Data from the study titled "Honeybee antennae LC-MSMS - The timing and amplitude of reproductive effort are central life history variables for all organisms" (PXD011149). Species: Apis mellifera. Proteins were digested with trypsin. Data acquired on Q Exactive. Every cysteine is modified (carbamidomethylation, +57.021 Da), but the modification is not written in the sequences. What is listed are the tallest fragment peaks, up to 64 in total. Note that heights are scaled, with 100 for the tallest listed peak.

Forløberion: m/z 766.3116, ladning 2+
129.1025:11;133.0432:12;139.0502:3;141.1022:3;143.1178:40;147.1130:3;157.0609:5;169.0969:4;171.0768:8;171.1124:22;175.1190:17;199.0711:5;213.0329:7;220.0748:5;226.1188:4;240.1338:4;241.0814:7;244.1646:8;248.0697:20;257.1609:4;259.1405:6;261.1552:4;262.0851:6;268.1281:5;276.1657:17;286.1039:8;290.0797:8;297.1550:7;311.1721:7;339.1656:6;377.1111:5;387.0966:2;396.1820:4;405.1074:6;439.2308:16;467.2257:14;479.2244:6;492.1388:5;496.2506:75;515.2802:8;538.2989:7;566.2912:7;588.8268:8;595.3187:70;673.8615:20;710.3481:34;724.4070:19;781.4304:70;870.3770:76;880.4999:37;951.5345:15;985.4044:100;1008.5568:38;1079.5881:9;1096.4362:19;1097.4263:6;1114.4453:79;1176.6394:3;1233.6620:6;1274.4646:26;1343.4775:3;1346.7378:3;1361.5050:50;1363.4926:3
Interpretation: GLSCEDCDVGYTR
Conf.: 0.99
Modifications: only the fixed ones; Theoretical neutral mass: 1530.6079 Da; Precursor mass error: +0.5 ppm; Share of listed intensity explained: 66%; Backbone bonds with an ion: 11 of 12; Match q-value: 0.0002; Source protein: Basement membrane-specific heparan sulfate proteoglycan core protein isoform X32 (LOC409722, A0A7M7MMJ1); Order taken from the database: G1-L2
Annotation: {"y8": 985.4044, "y9": 1114.4453, "y7": 870.3770, "y4": 496.2506, "y5": 595.3187, "y11": 1361.5050, "a2": 143.1178, "y6": 710.3481, "y10": 1274.4646, "b2": 171.1124, "internal-SC": 248.0697, "y9-H2O": 1096.4362, "y1": 175.1190, "y2": 276.1657, "y3": 439.2308, "immonium C(cam)": 133.0432, "internal-CE": 290.0797, "internal-CED": 405.1074, "y9-NH3": 1097.4263, "internal-CE-CO": 262.0851, "y2-NH3": 259.1405, "y4-NH3": 479.2244, "internal-SCED": 492.1388, "internal-SC-CO": 220.0748, "internal-SCE": 377.1111, "b3-H2O": 240.1338, "internal-CED-H2O": 387.0966}